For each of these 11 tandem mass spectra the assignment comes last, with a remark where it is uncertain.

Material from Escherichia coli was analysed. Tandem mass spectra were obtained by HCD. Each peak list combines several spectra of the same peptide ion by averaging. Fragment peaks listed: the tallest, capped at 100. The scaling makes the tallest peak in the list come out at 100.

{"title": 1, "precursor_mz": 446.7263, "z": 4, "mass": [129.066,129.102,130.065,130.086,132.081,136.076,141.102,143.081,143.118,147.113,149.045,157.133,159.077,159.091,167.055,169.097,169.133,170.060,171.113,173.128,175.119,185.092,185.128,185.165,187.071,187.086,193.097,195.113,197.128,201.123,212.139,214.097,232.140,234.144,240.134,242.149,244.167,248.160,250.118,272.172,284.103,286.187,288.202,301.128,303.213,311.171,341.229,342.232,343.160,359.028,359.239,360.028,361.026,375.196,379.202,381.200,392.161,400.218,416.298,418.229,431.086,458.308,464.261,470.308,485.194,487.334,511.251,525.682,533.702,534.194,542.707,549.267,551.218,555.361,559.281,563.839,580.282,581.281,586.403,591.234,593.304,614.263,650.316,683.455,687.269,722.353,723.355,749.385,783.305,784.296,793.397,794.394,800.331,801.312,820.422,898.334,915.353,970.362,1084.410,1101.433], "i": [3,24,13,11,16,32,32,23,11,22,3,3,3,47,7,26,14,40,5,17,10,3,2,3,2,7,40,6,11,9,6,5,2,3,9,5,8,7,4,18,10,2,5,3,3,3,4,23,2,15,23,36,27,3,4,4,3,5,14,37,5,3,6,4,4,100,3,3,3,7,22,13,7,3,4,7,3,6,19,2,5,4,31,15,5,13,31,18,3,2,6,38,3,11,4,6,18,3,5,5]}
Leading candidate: WNNNRN(deam)GEDPVAIRK
Est. probability: 80%
Other possibilities: WNN(deam)NRNGEDPVAIRK (prob. 10%); WNNN(deam)RNGEDPVAIRK (prob. 5%)
Interpreted peaks for the leading candidate: y1+ 147.113, y2+ 303.213, y3+ 416.298, y4+ 487.334, y4++ 244.167, y5+ 586.403, y6+ 683.455, y6++ 342.232, y8++ 464.261, b2+ 301.128, b5++ 343.160, b9+ 1101.433, b9++ 551.218, y1-H2O+ 129.102, y1-NH3+ 130.086, y2-NH3+ 286.187, y4-NH3+ 470.308, b2-NH3+ 284.103, b6-NH3++ 392.161, b8-NH3++ 485.194, b9-NH3+ 1084.410, b9-NH3++ 542.707, b10-NH3++ 591.234, int. AIR 341.229, imm(W) 159.091

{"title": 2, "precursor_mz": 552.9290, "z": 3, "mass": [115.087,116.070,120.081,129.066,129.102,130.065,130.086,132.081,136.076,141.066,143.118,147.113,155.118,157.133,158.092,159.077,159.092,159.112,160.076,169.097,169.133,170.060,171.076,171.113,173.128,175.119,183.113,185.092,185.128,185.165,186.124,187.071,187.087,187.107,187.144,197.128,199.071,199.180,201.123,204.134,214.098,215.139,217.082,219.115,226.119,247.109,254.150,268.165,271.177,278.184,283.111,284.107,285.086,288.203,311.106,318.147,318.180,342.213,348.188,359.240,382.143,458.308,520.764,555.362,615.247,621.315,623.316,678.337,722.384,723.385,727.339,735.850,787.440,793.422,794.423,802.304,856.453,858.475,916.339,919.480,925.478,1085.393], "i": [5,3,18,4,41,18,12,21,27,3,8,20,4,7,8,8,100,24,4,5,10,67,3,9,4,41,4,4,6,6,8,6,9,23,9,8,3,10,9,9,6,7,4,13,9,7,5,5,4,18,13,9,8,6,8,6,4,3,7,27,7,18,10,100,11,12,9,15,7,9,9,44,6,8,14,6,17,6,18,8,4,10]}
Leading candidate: WN(deam)NNRN(deam)GEDPVAIR
Est. probability: 85%
Other possibilities: WN(deam)NN(deam)RNGEDPVAIR (prob. 10%)
Modifications: deamidation on N2 and deamidation on N6
Interpreted peaks for the leading candidate: y1+ 175.119, y2+ 288.203, y3+ 359.240, y4+ 458.308, y5+ 555.362, y5++ 278.184, y8+ 856.453, y11++ 621.315, y12++ 678.337, y13++ 735.850, y1-NH3+ 158.092, y2-NH3+ 271.177, y3-NH3+ 342.213, y13-NH3++ 727.339, b2-NH3+ 285.086, b9-NH3+ 1085.393, int. VA-CO 143.118, int. AI-CO 157.133, int. GE-CO 159.077, int. PV-CO 169.133, int. VA 171.113, int. AI 185.128, int. GE 187.071, int. PV 197.128, int. PVA 268.165, imm(W) 159.092

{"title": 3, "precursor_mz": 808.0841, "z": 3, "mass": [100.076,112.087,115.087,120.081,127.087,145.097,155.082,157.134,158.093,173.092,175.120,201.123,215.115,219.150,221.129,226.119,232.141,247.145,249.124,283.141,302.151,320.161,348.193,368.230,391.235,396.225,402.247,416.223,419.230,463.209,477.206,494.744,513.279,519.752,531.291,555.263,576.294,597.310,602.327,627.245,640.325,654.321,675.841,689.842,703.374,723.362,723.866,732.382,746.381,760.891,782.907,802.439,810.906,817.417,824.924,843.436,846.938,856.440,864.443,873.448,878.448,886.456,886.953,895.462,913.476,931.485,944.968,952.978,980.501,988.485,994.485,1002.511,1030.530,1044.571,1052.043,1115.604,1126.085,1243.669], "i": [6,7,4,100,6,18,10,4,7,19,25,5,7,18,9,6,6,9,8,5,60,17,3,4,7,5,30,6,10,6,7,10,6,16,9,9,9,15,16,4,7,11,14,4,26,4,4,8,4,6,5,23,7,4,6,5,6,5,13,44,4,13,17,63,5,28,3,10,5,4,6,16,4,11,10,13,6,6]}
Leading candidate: ATFVVDPQGIIQAIEVTAEGIGR and a potassium ion in place of a proton (+37.956 Da), position not fixed by the fragments
Est. probability: 99%
Interpreted peaks: y1+ 175.120, y2+ 232.141, y4+ 402.247, y5+ 531.291, y6+ 602.327, y7+ 703.374, y8+ 802.439, y9+ 931.485, y10+ 1044.571, y11+ 1115.604, y12+ 1243.669, y18++ 952.978, y19++ 1002.511, y20++ 1052.043, b2+ 173.092, b3+ 320.161, b4+ 419.230, y1-NH3+ 158.093, y2-NH3+ 215.115, y5-H2O+ 513.279, y9-H2O+ 913.476, b2-H2O+ 155.082, b3-H2O+ 302.151, a2+ 145.097, a4+ 391.235, int. VT 201.123, int. FV-CO 219.150, int. TF-CO 221.129, int. PQ 226.119, int. FV 247.145, int. TF 249.124, int. PQG 283.141, int. TFV 348.193, int. PQGI 396.225, imm(R-NH3) 112.087, imm(F) 120.081

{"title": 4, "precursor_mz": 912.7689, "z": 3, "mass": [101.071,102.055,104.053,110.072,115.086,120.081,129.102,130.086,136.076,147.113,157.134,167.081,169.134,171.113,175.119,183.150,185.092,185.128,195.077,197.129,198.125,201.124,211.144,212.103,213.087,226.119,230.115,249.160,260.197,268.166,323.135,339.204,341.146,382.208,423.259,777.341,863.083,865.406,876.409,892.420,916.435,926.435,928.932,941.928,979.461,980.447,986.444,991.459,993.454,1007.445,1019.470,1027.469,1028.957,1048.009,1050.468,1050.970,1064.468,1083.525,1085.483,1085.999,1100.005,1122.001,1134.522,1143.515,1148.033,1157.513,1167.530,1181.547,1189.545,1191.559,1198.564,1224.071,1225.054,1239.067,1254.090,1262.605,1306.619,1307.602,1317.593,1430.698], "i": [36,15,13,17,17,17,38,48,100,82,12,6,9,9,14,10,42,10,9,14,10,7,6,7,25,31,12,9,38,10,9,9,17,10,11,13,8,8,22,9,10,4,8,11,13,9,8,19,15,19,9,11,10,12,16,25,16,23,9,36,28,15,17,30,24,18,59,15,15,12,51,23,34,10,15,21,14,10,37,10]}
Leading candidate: DPQTEAIVMIGE(co2)IGGSAEEEAAAYIK
Est. probability: 50%
Other possibilities: DPQTEAIVMIGEIGGSAEE(co2)EAAAYIK (prob. 15%); DPQTEAIVMIGEIGGSAE(co2)EEAAAYIK (prob. 10%); DPQTEAIVMIGEIGGSAEEE(co2)AAAYIK (prob. 10%)
Interpreted peaks for the leading candidate: y1+ 147.113, y2+ 260.197, y3+ 423.259, y11+ 1181.547, y17++ 876.409, y18++ 941.928, y19++ 991.459, y20++ 1048.009, y21++ 1083.525, y22++ 1148.033, y23++ 1198.564, y24++ 1262.605, b2+ 213.087, b3+ 341.146, y1-H2O+ 129.102, y1-NH3+ 130.086, y23-H2O++ 1189.545, y24-NH3++ 1254.090, b2-H2O+ 195.077, b3-H2O+ 323.135, a2+ 185.092, int. AI-CO 157.134, int. IG 171.113, int. AI 185.128, int. PQ-CO 198.125, int. QT-H2O 212.103, int. PQ 226.119, int. QT 230.115, imm(Q) 101.071, imm(E) 102.055, imm(M) 104.053, imm(Y) 136.076

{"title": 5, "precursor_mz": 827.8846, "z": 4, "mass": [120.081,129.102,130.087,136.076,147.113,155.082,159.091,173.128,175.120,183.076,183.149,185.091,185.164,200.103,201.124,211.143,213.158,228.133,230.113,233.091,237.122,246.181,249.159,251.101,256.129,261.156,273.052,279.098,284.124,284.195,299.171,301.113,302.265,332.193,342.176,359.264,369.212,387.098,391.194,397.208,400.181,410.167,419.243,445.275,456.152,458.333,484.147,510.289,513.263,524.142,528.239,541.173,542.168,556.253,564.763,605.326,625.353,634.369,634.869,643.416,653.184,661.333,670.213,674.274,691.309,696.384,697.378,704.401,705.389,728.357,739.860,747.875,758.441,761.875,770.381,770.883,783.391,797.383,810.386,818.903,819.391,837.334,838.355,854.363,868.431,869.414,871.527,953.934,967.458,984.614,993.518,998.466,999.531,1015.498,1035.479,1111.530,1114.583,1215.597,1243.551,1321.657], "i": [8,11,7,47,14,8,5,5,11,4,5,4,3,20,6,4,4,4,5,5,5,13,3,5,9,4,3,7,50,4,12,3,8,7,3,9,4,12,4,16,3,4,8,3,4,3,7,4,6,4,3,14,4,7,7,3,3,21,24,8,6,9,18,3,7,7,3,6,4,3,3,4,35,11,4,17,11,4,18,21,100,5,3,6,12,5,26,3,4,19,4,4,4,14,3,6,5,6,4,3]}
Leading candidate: YDANNIYLATTYSETQNMTVFGN(deam)NHIANK
Est. probability: 70%
Other possibilities: YDANNIYLATTYSETQNMTVFGNN(deam)HIANK (prob. 20%)
Interpreted peaks for the leading candidate: y1+ 147.113, y2+ 261.156, y3+ 332.193, y4+ 445.275, y6+ 696.384, y8+ 868.431, y9+ 1015.498, y10+ 1114.583, y11+ 1215.597, b2+ 279.098, b6+ 691.309, b7+ 854.363, b8+ 967.458, y1-H2O+ 129.102, y1-NH3+ 130.087, y9-NH3+ 998.466, b6-NH3+ 674.274, b7-NH3+ 837.334, a2+ 251.101, imm(F) 120.081, imm(Y) 136.076, y6+ isotope 697.378

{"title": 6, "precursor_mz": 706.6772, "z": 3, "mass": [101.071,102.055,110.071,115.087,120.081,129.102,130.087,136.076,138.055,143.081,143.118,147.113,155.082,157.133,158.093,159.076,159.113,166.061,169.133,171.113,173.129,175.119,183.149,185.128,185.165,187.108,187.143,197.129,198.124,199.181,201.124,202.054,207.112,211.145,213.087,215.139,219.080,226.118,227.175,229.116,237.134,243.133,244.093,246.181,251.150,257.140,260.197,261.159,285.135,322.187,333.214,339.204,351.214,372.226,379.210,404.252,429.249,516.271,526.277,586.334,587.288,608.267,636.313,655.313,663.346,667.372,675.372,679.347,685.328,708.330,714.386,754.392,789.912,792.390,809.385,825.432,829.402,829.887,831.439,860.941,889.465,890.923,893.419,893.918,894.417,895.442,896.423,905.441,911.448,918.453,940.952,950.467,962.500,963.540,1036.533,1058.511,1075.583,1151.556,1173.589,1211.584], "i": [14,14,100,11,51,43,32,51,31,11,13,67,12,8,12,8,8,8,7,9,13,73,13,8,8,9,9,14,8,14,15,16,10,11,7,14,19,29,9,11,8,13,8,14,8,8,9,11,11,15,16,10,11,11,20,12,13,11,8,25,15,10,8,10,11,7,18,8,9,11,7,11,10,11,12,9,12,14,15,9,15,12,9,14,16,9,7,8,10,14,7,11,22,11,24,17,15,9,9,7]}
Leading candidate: AM(ox)IE(co2)AGAAAVHFEDQLASVK
Est. probability: 90%
Modifications: oxidation on M2 and carboxylation on E4
Interpreted peaks: y1+ 147.113, y2+ 246.181, y3+ 333.214, y4+ 404.252, y8+ 889.465, y9+ 1036.533, y10+ 1173.589, y18++ 950.467, b2+ 219.080, b17++ 893.419, y1-H2O+ 129.102, y1-NH3+ 130.087, y12-H2O++ 663.346, b2-CH4SO+ 155.082, int. AAVH 379.210, imm(Q) 101.071, imm(E) 102.055, imm(H) 110.071, imm(F) 120.081, b17++ isotope 893.918, b17++ 2nd isotope 894.417

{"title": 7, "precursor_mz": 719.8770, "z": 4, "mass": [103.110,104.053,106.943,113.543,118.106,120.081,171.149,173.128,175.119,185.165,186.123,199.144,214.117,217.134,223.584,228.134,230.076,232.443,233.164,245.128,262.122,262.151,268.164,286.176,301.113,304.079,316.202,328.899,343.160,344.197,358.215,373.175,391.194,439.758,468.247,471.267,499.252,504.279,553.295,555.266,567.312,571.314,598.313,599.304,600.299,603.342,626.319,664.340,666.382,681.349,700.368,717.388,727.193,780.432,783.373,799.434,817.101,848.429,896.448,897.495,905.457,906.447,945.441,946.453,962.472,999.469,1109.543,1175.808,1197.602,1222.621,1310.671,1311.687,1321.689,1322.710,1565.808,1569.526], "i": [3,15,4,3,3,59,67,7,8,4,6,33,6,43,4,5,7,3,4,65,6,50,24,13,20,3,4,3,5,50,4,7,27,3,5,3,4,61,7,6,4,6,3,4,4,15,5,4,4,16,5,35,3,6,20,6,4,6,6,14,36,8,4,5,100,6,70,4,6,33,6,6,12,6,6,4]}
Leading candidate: VVSIGDINVAN(deam)DLPFVLFGGMNVLESR
Est. probability: 80%
Other possibilities: VVSIGDIN(deam)VANDLPFVLFGGMNVLESR (prob. 15%)
Interpreted peaks for the leading candidate: y1+ 175.119, y2+ 262.151, y3+ 391.194, y4+ 504.279, y5+ 603.342, y6+ 717.388, y7+ 848.429, y8+ 905.457, y9+ 962.472, y10+ 1109.543, y10++ 555.266, y11+ 1222.621, y12+ 1321.689, y14+ 1565.808, b2+ 199.144, b3+ 286.176, b6+ 571.314, b9+ 897.495, b13+ 1311.687, y2-NH3+ 245.128, y6-NH3+ 700.368, y9-NH3+ 945.441, y17-NH3++ 946.453, b3-H2O+ 268.164, b6-H2O+ 553.295, b7-H2O+ 666.382, b8-H2O+ 780.432, a2+ 171.149, int. NV-CO 186.123, int. NV 214.117, int. IN 228.134, int. FGG 262.122, int. DIN 343.160, int. PFV 344.197, int. LPF 358.215, int. SIGD 373.175, imm(M) 104.053, imm(F) 120.081, y8+ isotope 906.447, y12+ isotope 1322.710

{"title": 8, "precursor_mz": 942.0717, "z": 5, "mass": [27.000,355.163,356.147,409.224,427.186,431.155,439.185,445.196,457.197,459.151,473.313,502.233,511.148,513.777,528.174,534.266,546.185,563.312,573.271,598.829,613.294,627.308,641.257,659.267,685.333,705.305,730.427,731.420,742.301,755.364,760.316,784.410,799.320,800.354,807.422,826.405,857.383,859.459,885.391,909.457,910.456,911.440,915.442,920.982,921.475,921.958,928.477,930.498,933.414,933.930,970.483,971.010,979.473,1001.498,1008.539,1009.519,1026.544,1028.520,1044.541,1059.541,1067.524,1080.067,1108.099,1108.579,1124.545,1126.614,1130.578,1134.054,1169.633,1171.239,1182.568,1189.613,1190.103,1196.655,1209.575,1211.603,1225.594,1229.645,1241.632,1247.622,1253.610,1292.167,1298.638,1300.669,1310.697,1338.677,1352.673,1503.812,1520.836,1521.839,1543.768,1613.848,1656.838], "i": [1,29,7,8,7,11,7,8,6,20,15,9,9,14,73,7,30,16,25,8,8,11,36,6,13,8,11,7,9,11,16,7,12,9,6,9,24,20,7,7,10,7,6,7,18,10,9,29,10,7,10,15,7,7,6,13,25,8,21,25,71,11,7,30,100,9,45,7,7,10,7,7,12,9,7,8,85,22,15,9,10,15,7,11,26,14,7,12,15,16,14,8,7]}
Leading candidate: WQTGLNGGLVVANPIPEQFAMPEETIN(deam)AAIDQAVAEAEEQGVIGK
Est. probability: 55%
Other possibilities: WQTGLNGGLVVANPIPEQ(deam)FAMPEETINAAIDQAVAEAEEQGVIGK (prob. 15%); WQTGLNGGLVVAN(deam)PIPEQFAMPEETINAAIDQAVAEAEEQGVIGK (prob. 15%)
Interpreted peaks for the leading candidate: y5+ 473.313, y8+ 859.459, y9+ 930.498, y10+ 1059.541, y11+ 1130.578, y12+ 1229.645, y15+ 1543.768, b10+ 1026.544, b12+ 1196.655, b13+ 1310.697, b15+ 1520.836, y25-H2O++ 1298.638, b9-H2O+ 909.457, b9-NH3+ 910.456, b10-H2O+ 1008.539, b10-NH3+ 1009.519, b11-NH3+ 1108.579, b15-NH3+ 1503.812, int. PEQ 355.163, int. PEE 356.147, int. PEET 457.197, int. PEQF 502.233, int. PEQFA 573.271, b15+ isotope 1521.839

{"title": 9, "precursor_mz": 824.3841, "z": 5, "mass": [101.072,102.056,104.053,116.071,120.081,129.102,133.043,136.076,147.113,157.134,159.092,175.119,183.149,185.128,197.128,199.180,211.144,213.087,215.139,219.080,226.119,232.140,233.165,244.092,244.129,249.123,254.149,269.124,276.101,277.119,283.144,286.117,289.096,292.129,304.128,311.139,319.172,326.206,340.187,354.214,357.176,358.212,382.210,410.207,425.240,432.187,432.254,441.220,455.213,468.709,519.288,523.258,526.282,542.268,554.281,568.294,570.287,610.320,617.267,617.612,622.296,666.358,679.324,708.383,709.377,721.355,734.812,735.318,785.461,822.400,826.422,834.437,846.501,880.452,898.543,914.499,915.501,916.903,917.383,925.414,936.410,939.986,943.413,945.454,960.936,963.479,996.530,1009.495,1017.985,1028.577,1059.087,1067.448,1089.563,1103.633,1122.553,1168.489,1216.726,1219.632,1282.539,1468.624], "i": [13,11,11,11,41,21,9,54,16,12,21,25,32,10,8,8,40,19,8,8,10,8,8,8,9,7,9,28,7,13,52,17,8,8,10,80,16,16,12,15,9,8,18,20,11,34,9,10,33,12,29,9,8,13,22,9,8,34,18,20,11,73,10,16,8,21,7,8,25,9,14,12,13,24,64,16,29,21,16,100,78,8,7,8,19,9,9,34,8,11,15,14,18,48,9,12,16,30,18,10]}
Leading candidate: YFVPDVLETC(cam)Q(deam)LSMGLTELAPGNLWNTMPC(cam)HTHER
Est. probability: 95%
Modifications: carbamidomethylation on C10, deamidation on Q11 and carbamidomethylation on C30
Interpreted peaks: y1+ 175.119, y3+ 441.220, y4+ 542.268, y5+ 679.324, y7+ 936.410, y7++ 468.709, y8+ 1067.448, y9+ 1168.489, y10+ 1282.539, y11+ 1468.624, y11++ 734.812, y15++ 925.414, y16++ 960.936, b2+ 311.139, b3+ 410.207, b6+ 721.355, b7+ 834.437, b8+ 963.479, y15-NH3++ 916.903, a2+ 283.144, a3+ 382.210, int. APG 226.119, int. PGN 269.124, int. SMG 276.101, int. PDVL 425.240, int. PDVLE 554.281, int. PGNLW 568.294, imm(E) 102.056, imm(M) 104.053, imm(F) 120.081, imm(C(cam)) 133.043, imm(Y) 136.076, imm(W) 159.092, y11++ isotope 735.318

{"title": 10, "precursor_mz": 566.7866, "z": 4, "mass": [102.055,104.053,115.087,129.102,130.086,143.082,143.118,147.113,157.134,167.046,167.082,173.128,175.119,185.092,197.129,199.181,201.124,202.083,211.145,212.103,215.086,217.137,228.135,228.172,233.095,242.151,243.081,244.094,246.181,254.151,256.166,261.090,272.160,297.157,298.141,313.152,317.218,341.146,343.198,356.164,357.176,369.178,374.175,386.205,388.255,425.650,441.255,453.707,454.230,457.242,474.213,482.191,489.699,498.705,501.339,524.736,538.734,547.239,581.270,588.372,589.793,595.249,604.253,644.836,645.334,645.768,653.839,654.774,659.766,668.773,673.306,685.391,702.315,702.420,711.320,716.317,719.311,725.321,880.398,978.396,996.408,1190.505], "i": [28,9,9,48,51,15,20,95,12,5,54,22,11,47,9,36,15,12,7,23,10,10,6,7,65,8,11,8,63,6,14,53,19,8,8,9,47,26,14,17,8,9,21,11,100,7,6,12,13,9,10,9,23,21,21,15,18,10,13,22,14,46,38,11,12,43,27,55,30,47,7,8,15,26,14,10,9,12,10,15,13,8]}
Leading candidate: EMLIADGIDPNELLNSLAAVK + a potassium ion in place of a proton (+37.956 Da) (site open)
Est. probability: 99%
Interpreted peaks: y1+ 147.113, y2+ 246.181, y3+ 317.218, y4+ 388.255, y5+ 501.339, y6+ 588.372, y7+ 702.420, b2+ 261.090, b3+ 374.175, b9+ 996.408, y1-H2O+ 129.102, y1-NH3+ 130.086, y2-H2O+ 228.172, y7-NH3+ 685.391, y7-NH3++ 343.198, b2-H2O+ 243.081, b3-H2O+ 356.164, b9-H2O+ 978.396, a1+ 102.055, a2+ 233.095, int. AAV 242.151, int. SLA-H2O 254.151, int. LAA 256.166, int. SLA 272.160, int. PNE 341.146, int. NEL 357.176, int. NSLA 386.205, int. PNEL 454.230, imm(M) 104.053

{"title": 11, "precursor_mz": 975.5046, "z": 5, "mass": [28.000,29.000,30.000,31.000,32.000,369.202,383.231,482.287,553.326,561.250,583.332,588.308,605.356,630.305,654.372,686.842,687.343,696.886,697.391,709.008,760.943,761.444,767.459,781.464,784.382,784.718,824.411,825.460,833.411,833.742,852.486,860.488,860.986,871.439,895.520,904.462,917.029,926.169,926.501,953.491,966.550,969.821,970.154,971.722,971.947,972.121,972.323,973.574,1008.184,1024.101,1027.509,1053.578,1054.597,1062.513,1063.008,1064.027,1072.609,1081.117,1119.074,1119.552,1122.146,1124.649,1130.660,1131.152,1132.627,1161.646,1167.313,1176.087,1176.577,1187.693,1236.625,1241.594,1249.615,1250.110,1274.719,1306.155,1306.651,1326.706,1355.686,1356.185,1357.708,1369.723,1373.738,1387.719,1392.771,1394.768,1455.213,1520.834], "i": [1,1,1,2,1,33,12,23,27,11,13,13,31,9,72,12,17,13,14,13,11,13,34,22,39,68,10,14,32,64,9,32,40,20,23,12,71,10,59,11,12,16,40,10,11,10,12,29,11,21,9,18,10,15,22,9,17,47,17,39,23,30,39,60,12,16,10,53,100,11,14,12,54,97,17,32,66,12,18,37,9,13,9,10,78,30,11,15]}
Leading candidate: WKMDGN(deam)KQEAALGAGAAHSEALN(deam)FIVN(deam)TILAQKPELSAQLTAIGHR
Est. probability: 80%
Other possibilities: WKMDGNKQ(deam)EAALGAGAAHSEALN(deam)FIVN(deam)TILAQKPELSAQLTAIGHR (prob. 5%)
Interpreted peaks for the leading candidate: y3+ 369.202, y4+ 482.287, y5+ 553.326, y6+ 654.372, y7+ 767.459, y8+ 895.520, y9+ 966.550, y10+ 1053.578, y13+ 1392.771, y13++ 696.886, y14+ 1520.834, y14++ 760.943, y16++ 860.488, y17++ 917.029, y18++ 973.574, y19++ 1024.101, y21++ 1131.152, y22++ 1187.693, b4+ 561.250, b12++ 687.343, b20++ 1027.509, b21++ 1063.008, b21+++ 709.008, b22++ 1119.552, b35+++ 1236.625, b39+++ 1369.723, y20-H2O++ 1072.609, y21-H2O++ 1122.146, b12-H2O+ 1355.686, b24-H2O++ 1241.594, precursor-NH3^5 972.121, y13++ isotope 697.391, y14++ isotope 761.444, y16++ isotope 860.986, precursor-NH3^5 isotope 972.323, y10+ isotope 1054.597